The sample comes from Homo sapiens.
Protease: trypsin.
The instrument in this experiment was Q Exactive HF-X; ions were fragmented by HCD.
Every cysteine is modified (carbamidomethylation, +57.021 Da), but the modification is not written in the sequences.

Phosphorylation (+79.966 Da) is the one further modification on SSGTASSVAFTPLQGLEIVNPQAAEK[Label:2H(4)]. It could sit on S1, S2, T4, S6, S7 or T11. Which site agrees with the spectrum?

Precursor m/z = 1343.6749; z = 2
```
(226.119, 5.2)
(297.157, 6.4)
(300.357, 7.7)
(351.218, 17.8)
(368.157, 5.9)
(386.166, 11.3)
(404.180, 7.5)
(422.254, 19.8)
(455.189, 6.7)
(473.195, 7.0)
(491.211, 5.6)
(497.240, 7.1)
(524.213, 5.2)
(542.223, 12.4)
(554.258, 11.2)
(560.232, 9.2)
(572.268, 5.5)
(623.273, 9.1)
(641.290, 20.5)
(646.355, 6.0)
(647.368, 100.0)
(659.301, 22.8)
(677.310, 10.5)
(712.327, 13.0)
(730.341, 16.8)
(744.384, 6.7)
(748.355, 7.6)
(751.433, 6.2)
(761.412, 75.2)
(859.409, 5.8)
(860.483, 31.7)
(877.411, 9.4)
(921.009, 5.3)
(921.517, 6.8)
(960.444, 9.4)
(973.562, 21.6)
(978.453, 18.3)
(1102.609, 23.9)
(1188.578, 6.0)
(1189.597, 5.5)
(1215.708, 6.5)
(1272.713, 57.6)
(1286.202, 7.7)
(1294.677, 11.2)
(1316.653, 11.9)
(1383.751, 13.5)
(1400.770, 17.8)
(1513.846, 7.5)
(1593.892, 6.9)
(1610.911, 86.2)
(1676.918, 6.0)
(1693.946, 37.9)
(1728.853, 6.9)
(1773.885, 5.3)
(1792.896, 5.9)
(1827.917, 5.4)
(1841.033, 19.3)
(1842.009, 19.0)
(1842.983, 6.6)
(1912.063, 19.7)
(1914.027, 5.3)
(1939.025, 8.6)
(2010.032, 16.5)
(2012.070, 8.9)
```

Compatible with b(8)+ at 677.310, b(9)+ at 748.355 and y(18)+ at 2010.032: T11. Not compatible: S7. Fits T11, not S6: b(8)+ at 677.310, b(9)+ at 748.355 and y(18)+ at 2010.032. Fits T11, not T4: b(8)+ at 677.310, b(9)+ at 748.355 and y(18)+ at 2010.032. Modification site T11, peptide SSGTASSVAFT[Phospho]PLQGLEIVNPQAAEK[Label:2H(4)].

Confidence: almost certain, 99%
Marked peaks: 647.368 = y(6)+; 1610.911 = y(15)+; 761.412 = y(7)+; 1272.713 = y(12)+; 1693.946 = y(16)-H3PO4+; 860.483 = y(8)+; 1102.609 = y(10)+; 659.301 = b(8)-H2O+; 973.562 = y(9)+; 422.254 = y(4)+; 1912.063 = y(18)-H3PO4+; 1841.033 = y(17)-H3PO4+; 978.453 = b(11)-H3PO4+; 1400.770 = y(13)+; 351.218 = y(3)+; 730.341 = b(9)-H2O+; 2010.032 = y(18)+; 1383.751 = y(13)-NH3+; 1316.653 = b(14)-H3PO4+; 386.166 = b(5)-H2O+; 1294.677 = p-H3PO4++; 677.310 = b(8)+; 877.411 = b(10)-H2O+; 560.232 = b(7)-H2O+; 748.355 = b(9)+; 1513.846 = y(14)+; 404.180 = b(5)+; 497.240 = int(PQAAE); 473.195 = b(6)-H2O+; 1593.892 = y(15)-NH3+; 921.517 = y(17)-H3PO4++ iso1; 744.384 = y(7)-NH3+; 1215.708 = y(11)+; 297.157 = int(PQA); 1188.578 = b(13)-H3PO4+; 491.211 = b(6)+; 921.009 = y(17)-H3PO4++; 226.119 = int(PQ)